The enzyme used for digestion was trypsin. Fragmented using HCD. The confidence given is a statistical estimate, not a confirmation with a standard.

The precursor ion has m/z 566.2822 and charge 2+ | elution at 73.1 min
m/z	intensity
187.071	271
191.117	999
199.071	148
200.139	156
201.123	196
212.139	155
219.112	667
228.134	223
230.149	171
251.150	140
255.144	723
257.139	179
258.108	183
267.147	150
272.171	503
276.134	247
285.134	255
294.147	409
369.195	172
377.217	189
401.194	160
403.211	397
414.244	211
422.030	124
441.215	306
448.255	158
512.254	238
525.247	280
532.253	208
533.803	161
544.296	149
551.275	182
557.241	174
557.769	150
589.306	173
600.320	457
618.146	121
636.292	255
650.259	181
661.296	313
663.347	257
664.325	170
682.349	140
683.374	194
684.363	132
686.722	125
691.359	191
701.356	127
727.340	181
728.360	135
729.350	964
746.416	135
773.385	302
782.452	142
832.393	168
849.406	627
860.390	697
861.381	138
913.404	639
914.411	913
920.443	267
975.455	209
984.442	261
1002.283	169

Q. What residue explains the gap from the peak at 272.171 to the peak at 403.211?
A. Gap of 131.040 observed, consistent with residue mass 131.040 for methionine (M).

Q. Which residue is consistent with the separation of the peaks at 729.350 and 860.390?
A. Subtraction gives 131.040, which matches the residue mass of methionine (M) (131.040).

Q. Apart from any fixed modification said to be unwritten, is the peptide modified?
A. No modification to report.

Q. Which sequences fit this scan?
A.
  SINREEMPR - 99%

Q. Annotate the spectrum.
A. 729.350 is b6, 914.411 is y7-NH3, 255.144 is y2-NH3, 860.390 is b7, 272.171 is y2, 403.211 is y3, 661.296 is y5, 532.253 is y4, 201.123 is b2, 832.393 is a7, 557.769 is parent-NH3²⁺, 701.356 is a6